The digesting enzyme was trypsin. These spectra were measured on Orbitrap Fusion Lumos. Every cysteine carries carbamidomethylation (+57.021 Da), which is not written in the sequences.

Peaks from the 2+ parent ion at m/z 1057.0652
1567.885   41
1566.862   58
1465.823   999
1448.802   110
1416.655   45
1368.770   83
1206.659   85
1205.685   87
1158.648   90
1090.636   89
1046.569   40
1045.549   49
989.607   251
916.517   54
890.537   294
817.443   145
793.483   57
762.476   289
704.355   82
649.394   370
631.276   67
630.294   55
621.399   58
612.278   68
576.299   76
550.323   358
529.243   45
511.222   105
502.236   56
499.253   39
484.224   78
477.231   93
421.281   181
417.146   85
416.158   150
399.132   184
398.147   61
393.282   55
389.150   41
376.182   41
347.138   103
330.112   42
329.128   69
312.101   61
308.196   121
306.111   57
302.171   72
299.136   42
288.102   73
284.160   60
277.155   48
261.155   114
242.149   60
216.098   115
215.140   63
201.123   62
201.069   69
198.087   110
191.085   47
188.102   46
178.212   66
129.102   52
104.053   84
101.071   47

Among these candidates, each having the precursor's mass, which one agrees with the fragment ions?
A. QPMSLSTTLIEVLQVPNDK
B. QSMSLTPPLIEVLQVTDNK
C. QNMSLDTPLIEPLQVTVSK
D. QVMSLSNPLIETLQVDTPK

B

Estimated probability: 99%
Fragment matches: 101.071 (a1), 104.053 (imm M), 129.102 (y1-H2O), 188.102 (a2), 198.087 (b2-H2O), 201.123 (int. SL), 215.140 (int. LT), 216.098 (b2), 242.149 (int. LQ), 261.155 (y2), 284.160 (int. SLT-H2O), 288.102 (int. SMS-H2O), 302.171 (int. SLT), 306.111 (int. SMS), 308.196 (int. PPL), 329.128 (b3-H2O), 330.112 (b3-NH3), 347.138 (b3), 376.182 (y3), 416.158 (b4-H2O), 417.146 (b4-NH3), 421.281 (int. PPLI), 477.231 (y4), 529.243 (b5-H2O), 550.323 (int. PPLIE), 576.299 (y5), 630.294 (b6-H2O), 631.276 (b6-NH3), 649.394 (int. PPLIEV), 704.355 (y6), 817.443 (y7), 916.517 (y8), 1045.549 (y9), 1158.648 (y10), 1368.770 (y12), 1448.802 (y13-NH3), 1465.823 (y13), 1566.862 (y14)